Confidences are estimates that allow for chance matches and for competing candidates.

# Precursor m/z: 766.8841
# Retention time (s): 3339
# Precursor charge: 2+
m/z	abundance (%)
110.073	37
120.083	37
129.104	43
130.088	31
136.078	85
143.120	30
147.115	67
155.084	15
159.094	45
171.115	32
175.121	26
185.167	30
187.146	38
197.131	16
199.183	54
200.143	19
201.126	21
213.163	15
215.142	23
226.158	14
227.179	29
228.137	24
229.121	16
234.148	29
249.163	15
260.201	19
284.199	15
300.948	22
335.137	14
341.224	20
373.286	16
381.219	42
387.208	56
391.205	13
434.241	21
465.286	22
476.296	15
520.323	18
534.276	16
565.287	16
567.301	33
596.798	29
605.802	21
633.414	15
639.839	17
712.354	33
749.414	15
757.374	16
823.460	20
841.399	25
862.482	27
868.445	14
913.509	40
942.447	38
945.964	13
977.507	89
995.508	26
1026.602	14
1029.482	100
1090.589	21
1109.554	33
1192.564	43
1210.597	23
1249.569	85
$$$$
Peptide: GLIGYSTEFMSATR (confidence 99%)
Modified residues: none
Bond coverage: 10 of 13
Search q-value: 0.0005
From protein: Large ribosomal subunit assembly factor BipA (typA, A0AB35FWT7)
Protein's organism: Leuconostoc gelidum
Residues whose order the peaks leave open: G1-L2, S11-T13
Peak labels: imm. F 120.083 | imm. Y 136.078 | a2 143.120 | b2 171.115 | y1 175.121 | b3 284.199 | b4 341.224 | y4 434.241 | y5 565.287 | y6 712.354 | y7 841.399 | y8 942.447 | y9 1029.482 | y11 1249.569

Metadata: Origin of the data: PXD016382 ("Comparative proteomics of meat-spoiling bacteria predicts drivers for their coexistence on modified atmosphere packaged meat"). The sample: material: bacterial cells; medium: meat simulation medium; time: exponential growth phase. Digestion was done with trypsin. Recorded with HCD fragmentation (instrument: Q Exactive HF-X).